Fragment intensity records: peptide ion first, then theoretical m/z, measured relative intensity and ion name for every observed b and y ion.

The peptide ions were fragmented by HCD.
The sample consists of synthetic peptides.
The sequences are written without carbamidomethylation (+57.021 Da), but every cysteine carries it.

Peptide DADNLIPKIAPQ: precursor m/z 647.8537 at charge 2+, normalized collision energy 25
147.076:2.3 y1,
187.071:3.1 b2,
244.129:51.6 y2,
302.098:3.8 b3,
315.166:6.8 y3,
383.745:0.2 y7^2,
416.141:8.5 b4,
428.250:0.9 y4,
490.774:0.1 b9^2,
497.308:0.2 y9^2,
526.293:0.3 b10^2,
529.225:43.5 b5,
554.822:0.2 y10^2,
556.345:1.7 y5,
574.819:0.6 b11^2,
642.309:23.3 b6,
653.398:100.0 y6,
739.362:0.4 b7,
766.482:29.0 y7,
867.457:0.3 b8,
879.566:4.9 y8,
980.541:3.3 b9,
993.609:2.2 y9,
1051.578:14.8 b10,
1108.636:0.9 y10

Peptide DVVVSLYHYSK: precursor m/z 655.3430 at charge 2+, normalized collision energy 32
147.113:3.5 y1,
215.103:100.0 b2,
234.145:5.8 y2,
314.171:50.1 b3,
349.169:0.4 y5^2,
397.208:15.3 y3,
405.711:1.2 y6^2,
413.239:4.8 b4,
449.227:5.1 y7^2,
498.761:6.9 y8^2,
500.271:1.6 b5,
534.267:23.1 y4,
548.295:6.0 y9^2,
597.830:0.4 y10^2,
613.356:0.7 b6,
697.330:18.0 y5,
776.419:0.5 b7,
810.414:10.3 y6,
897.446:57.1 y7,
913.478:1.0 b8,
996.515:38.1 y8,
1076.541:0.5 b9,
1095.583:16.6 y9,
1163.573:0.2 b10

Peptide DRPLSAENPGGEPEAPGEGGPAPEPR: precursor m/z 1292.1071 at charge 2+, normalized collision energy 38
175.119:14.1 y1,
272.135:14.1 b2,
272.172:100.0 y2,
498.267:16.5 y4,
569.304:3.7 y5,
640.341:3.3 b6,
666.357:7.2 y6,
723.378:7.3 y7,
769.384:16.2 b7,
780.400:33.1 y8,
883.427:14.3 b8,
966.464:2.4 y10,
1037.501:2.5 b10,
1063.517:21.8 y11,
1094.522:3.0 b11,
1134.554:21.5 y12,
1223.565:19.4 b12,
1234.594:25.3 y25^2,
1360.649:32.4 y14,
1449.661:12.0 b14,
1489.692:2.2 y15,
1520.698:5.8 b15,
1546.713:2.6 y16,
1603.735:3.9 y17,
1700.787:13.2 y18,
1803.814:4.0 b18,
1814.830:3.2 y19

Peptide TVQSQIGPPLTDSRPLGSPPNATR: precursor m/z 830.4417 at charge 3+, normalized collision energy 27
175.119:0.9 y1,
201.123:5.7 b2,
329.182:10.0 b3,
416.214:2.8 b4,
505.275:0.4 y10^2,
544.273:6.9 b5,
558.299:0.7 y5,
583.325:0.6 y11^2,
626.841:11.3 y12^2,
655.352:1.4 y6,
657.357:8.2 b6,
684.355:2.1 y13^2,
714.378:3.1 b7,
734.879:3.4 y14^2,
791.421:0.8 y15^2,
799.406:0.8 y8,
811.431:0.4 b8,
839.947:3.2 y16^2,
888.474:46.5 y17^2,
908.484:2.4 b9,
916.984:100.0 y18^2,
917.987:42.8 b18^2,
973.526:35.8 y19^2,
1009.543:1.5 y10,
1037.556:8.3 y20^2,
1072.061:1.2 b21^2,
1081.072:18.3 y21^2,
1145.101:4.7 y22^2,
1252.676:0.9 y12

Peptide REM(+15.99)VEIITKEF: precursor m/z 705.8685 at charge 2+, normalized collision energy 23
166.086:1.0 y1,
286.151:0.5 b2,
295.129:4.4 y2,
387.694:0.8 b6^2,
423.224:9.9 y3,
444.236:1.9 b7^2,
494.760:4.6 b8^2,
524.271:11.7 y4,
532.255:0.7 b4,
558.808:7.2 b9^2,
623.329:100.0 b10^2,
637.356:3.2 y5,
661.297:3.3 b5,
750.440:1.8 y6,
774.381:8.4 b6,
887.466:26.1 b7,
988.513:21.0 b8,
1116.608:7.8 b9